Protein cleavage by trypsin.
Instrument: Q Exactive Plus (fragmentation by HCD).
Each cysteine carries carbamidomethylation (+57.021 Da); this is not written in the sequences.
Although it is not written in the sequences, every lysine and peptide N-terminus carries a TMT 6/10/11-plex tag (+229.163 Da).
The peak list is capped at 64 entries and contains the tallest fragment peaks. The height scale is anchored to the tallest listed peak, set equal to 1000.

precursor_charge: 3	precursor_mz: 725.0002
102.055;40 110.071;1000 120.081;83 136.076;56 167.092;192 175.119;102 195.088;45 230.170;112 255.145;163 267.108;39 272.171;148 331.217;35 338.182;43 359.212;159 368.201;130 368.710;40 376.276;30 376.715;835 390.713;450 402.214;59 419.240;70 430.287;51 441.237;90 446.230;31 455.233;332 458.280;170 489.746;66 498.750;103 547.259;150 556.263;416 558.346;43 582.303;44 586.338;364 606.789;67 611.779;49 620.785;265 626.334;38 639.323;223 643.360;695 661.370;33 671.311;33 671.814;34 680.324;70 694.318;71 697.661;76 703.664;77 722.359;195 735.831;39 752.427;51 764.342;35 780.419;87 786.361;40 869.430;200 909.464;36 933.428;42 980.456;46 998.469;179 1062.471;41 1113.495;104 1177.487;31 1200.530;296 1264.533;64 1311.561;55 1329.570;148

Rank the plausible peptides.
EVQGHESDEFM[Oxidation]GYFPR
Confidence: 99%

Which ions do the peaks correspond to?
- 175.119: y1 +R
- 272.171: y2 +P
- 419.240: y3 +F
- 582.303: y4 +Y
- 639.323: y5 +G
- 786.361: y6 +M[Oxidation]
- 933.428: y7 +F
- 1062.471: y8 +E
- 1177.487: y9 +D
- 1264.533: y10 +S
- 359.212: b1 +E
- 458.280: b2 +V
- 586.338: b3 +Q
- 643.360: b4 +G
- 780.419: b5 +H
- 390.713: b5++
- 909.464: b6 +E
- 455.233: b6++
- 498.750: b7++ +S
- 556.263: b8++ +D
- 620.785: b9++ +E
- 694.318: b10++ +F
- 255.145: y2-NH3
- 402.214: y3-NH3
- 722.359: y6-CH4SO
- 869.430: y7-CH4SO
- 998.469: y8-CH4SO
- 1113.495: y9-CH4SO
- 1200.530: y10-CH4SO
- 1329.570: y11-CH4SO
- 626.334: b4-NH3
- 446.230: b6-H2O++
- 489.746: b7-H2O++
- 547.259: b8-H2O++
- 611.779: b9-H2O++
- 331.217: a1
- 430.287: a2
- 558.346: a3
- 752.427: a5
- 703.664: p-CH4SO+++
- 167.092: internal GH-CO
- 195.088: internal GH
- 267.108: internal HE
- 102.055: imm(E)
- 110.071: imm(H)
- 120.081: imm(F)
- 136.076: imm(Y)
- 230.170: tag ion

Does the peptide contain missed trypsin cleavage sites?
No, none.

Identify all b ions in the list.
b1, b2, b3, b4, b5, b6, b7, b8, b9 and b10.

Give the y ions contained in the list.
y1, y2, y3, y4, y5, y6, y7, y8, y9 and y10.